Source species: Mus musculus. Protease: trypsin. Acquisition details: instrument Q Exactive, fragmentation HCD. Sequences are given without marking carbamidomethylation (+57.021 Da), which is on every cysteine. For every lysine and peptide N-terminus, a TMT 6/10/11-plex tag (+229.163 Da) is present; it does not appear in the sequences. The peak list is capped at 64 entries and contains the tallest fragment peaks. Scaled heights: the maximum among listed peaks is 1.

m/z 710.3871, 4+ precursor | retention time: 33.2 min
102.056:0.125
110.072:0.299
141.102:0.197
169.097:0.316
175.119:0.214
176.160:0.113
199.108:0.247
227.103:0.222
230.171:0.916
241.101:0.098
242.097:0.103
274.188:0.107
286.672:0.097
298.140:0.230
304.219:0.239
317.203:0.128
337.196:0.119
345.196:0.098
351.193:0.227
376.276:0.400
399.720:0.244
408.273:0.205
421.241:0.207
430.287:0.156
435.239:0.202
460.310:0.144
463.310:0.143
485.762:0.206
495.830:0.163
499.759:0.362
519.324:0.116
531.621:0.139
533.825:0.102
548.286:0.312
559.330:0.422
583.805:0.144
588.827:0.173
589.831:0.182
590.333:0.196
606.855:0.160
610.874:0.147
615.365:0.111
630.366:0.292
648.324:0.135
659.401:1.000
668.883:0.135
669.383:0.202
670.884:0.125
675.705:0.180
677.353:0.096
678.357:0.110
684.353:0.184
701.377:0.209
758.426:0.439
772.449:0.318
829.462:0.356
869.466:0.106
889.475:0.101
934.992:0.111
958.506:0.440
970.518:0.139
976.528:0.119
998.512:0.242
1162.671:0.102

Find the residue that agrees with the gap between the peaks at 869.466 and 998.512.
Between the peaks lies a gap of 129.046, matching glutamate (E), for which the residue mass is 129.043.

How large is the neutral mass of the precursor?
(m/z − 1.00728) × 4 = 2837.519 Da.

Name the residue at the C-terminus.
K, that is, lysine.

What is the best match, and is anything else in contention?
RGEEPAEPAEPEPTEAWKK
Est. probability: 99%

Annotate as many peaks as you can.
376.28  y1
460.31  y3++
495.83  y4++
610.87  y6++
659.40  y7++
772.45  y9++
286.67  b3++
701.38  b4
351.19  b4++
399.72  b5++
869.47  b6
435.24  b6++
998.51  b7
499.76  b7++
548.29  b8++
583.81  b9++
648.32  b10++
976.53  y13-H2O++
684.35  b4-NH3
970.52  a7
298.14  int(EPA)
102.06  imm E
230.17  tag ion

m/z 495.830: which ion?
m/z 495.830 is y4++: the last 4 residues (AWKK), charge 2+.

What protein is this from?
Protein 4.1 (Epb41, A0A068WAQ5), residues 382 to 400.

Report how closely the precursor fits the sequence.
Theoretical m/z 710.3865; mass error +0.9 ppm.